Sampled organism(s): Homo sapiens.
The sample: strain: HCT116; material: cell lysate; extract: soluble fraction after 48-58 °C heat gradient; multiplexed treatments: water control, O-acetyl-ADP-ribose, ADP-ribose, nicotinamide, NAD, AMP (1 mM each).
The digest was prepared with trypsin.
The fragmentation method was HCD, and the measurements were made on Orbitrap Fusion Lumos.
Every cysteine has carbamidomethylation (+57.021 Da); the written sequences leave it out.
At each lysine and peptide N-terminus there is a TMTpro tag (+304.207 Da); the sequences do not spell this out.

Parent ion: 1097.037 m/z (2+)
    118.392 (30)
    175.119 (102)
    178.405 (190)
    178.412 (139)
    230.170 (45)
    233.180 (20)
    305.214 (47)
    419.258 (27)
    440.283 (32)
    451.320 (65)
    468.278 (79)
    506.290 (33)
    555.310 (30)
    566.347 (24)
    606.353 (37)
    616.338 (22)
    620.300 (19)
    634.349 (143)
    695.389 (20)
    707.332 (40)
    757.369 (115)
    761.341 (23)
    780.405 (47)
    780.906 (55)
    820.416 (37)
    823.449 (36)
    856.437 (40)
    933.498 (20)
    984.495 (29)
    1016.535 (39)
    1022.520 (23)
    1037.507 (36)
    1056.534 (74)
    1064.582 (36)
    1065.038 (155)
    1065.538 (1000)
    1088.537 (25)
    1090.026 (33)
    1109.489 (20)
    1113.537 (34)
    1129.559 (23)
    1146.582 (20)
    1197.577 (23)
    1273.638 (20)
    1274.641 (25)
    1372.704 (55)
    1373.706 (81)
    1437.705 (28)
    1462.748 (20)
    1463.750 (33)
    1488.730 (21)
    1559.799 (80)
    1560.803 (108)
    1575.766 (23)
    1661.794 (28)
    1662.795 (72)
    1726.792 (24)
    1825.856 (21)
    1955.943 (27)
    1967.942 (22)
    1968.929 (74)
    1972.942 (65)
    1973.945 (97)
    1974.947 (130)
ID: YSSDVQEM[Oxidation]ILSSATADR 90%
Molecular formula: C85[13C]7H150N22[15N]2O35S
Matched intensity: 25%
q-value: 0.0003
Protein: Stalled ribosome sensor GCN1 (GCN1, Q92616)
Species: Homo sapiens
Measured neutral mass: 2192.059 Da
Order taken from the database: S3-D4, S12-D16
Assigned peaks:
  1065.04 precursor-CH4SO 2+
  757.37 b4
  175.12 y1
  1373.71 y13-CH4SO iso1
  468.28 b1
  1372.70 y13-CH4SO
  305.21 intact tag
  707.33 y7
  856.44 b5
  1016.54 y10-CH4SO
  820.42 y8
  1113.54 b7
  440.28 a1
  555.31 b2
  984.50 b6
  1661.79 y16-CH4SO
  1274.64 y12-CH4SO iso1
  1273.64 y12-CH4SO
  933.50 y9
  620.30 y6